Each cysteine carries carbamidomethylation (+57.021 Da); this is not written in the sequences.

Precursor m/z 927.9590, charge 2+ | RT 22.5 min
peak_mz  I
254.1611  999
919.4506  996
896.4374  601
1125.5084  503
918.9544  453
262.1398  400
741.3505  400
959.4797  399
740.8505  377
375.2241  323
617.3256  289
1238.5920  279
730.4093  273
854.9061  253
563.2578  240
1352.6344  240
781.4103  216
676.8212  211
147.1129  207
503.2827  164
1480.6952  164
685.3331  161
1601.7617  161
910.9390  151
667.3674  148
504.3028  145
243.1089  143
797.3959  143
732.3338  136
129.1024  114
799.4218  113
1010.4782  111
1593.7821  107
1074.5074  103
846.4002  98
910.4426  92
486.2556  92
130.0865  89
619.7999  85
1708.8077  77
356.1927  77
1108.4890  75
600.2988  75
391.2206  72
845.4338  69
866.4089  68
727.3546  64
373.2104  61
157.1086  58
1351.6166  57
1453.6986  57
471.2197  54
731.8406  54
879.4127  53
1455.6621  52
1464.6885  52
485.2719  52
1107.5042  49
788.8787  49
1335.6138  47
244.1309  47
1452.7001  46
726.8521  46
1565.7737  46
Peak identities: b2 = 254.1611 | prec-NH3^2 = 919.4506 | b7 = 896.4374 | b9 = 1125.5084 | prec-H2O^2 = 918.9544 | y2 = 262.1398 | b12^2 isotope = 741.3505 | y8 = 959.4797 | b12^2 = 740.8505 | y3 = 375.2241 | y5 = 617.3256 | b10 = 1238.5920 | y6 = 730.4093 | b14^2 = 854.9061 | b9^2 = 563.2578 | b11 = 1352.6344 | b6 = 781.4103 | b11^2 = 676.8212 | y1 = 147.1129 | y4 = 503.2827 | b12 = 1480.6952 | y13 = 1601.7617 | b5 = 667.3674 | b4 = 504.3028 | internal NQ = 243.1089 | b13^2 = 797.3959 | b12-NH3^2 = 732.3338 | y1-H2O = 129.1024 | b8 = 1010.4782 | b13 = 1593.7821 | y9 = 1074.5074 | b14-NH3^2 = 846.4002 | y4-NH3 = 486.2556 | y1-NH3 = 130.0865 | b10^2 = 619.7999 | b14 = 1708.8077 | internal INQ = 356.1927 | b9-NH3 = 1108.4890 | y5-NH3 = 600.2988 | b3 = 391.2206 | y7 = 845.4338 | b3-H2O = 373.2104 | y11 = 1351.6166 | a12 isotope = 1453.6986 | internal DINQ = 471.2197 | b12-H2O^2 = 731.8406 | b7-NH3 = 879.4127 | y12 = 1464.6885 | y4-H2O = 485.2719 | b9-H2O = 1107.5042 | b13-NH3^2 = 788.8787 | b11-NH3 = 1335.6138 | y2-H2O = 244.1309 | a12 = 1452.7001 | a13 = 1565.7737
Matches:
#1 RPHLYNN(+0.98)NDINQLDK - secure
Modifications: deamidation on N7 | Calculated mass: 1853.9020 Da | Error: +0.8 ppm | Matched intensity: 93% | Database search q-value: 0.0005 | Protein match: 4-hydroxyphenylacetate 3-monooxygenase, oxygenase component (hpaB, A0A6L9JNE8) | Organism: Photorhabdus laumondii | Precursor neutral mass: 1853.903 Da | Residues whose order the peaks leave open: R1-P2

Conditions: Sample species: Photorhabdus laumondii. Proteins were subjected to digestion with trypsin. Instrument = Q Exactive.